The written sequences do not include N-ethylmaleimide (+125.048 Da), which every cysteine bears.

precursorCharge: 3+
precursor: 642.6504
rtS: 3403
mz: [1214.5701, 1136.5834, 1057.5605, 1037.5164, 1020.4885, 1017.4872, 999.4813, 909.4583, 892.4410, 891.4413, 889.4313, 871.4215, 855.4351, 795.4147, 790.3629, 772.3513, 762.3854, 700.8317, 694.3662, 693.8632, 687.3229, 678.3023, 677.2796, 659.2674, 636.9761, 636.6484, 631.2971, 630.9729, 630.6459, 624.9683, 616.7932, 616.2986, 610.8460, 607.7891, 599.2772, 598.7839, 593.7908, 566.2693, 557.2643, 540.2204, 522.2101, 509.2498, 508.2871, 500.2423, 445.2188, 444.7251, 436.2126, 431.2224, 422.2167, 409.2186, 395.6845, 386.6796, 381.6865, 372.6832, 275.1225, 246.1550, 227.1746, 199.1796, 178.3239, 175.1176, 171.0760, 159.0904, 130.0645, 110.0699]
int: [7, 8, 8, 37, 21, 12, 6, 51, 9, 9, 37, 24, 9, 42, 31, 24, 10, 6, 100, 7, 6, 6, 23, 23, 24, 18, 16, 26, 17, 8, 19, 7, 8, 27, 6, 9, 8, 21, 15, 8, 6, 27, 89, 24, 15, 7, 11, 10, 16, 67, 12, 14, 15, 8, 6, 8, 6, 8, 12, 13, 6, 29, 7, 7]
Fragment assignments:
| m/z | ion |
|---|---|
| 175.1176 | y1 |
| 246.1550 | y2 |
| 409.2186 | y3 |
| 508.2871 | y4 |
| 694.3662 | y5 |
| 795.4147 | y6 |
| 909.4583 | y7 |
| 1037.5164 | y8 |
| 1136.5834 | y9 |
| 693.8632 | y11 2+ |
| 855.4351 | y13 2+ |
| 540.2204 | b4 |
| 677.2796 | b5 |
| 790.3629 | b6 |
| 395.6845 | b6 2+ |
| 889.4313 | b7 |
| 445.2188 | b7 2+ |
| 1017.4872 | b8 |
| 509.2498 | b8 2+ |
| 566.2693 | b9 2+ |
| 616.7932 | b10 2+ |
| 891.4413 | y7-H2O |
| 1020.4885 | y8-NH3 |
| 522.2101 | b4-H2O |
| 659.2674 | b5-H2O |
| 772.3513 | b6-H2O |
| 386.6796 | b6-H2O 2+ |
| 871.4215 | b7-H2O |
| 436.2126 | b7-H2O 2+ |
| 999.4813 | b8-H2O |
| 500.2423 | b8-H2O 2+ |
| 557.2643 | b9-H2O 2+ |
| 1214.5701 | b10-H2O |
| 607.7891 | b10-H2O 2+ |
| 700.8317 | b11-H2O 2+ |
| 636.6484 | p-H2O 3+ |
| 636.9761 | p-NH3 3+ |
| 275.1225 | internal HH |
| 110.0699 | Imm-H |
| 159.0904 | Imm-W |
| 892.4410 | y7-H2O 13C |
Call: ESWHHLVQNTWVYAR (near certain)
Modifications: none; Formula: C89H124N26O23; Error: -2.0 ppm; Share of listed intensity explained: 80%; Cleavages seen: 12 of 14; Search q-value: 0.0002; Neutral mass: 1924.929 Da

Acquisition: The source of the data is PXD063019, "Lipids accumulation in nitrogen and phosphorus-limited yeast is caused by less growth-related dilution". Species listed for the study: Yarrowia lipolytica and Rhodotorula toruloides. Experimental condition: strain: IFO0880; material: cells; method: label-free data-dependent acquisition, Orbitrap Fusion Lumos. Digest: trypsin. Precursors were fragmented using HCD.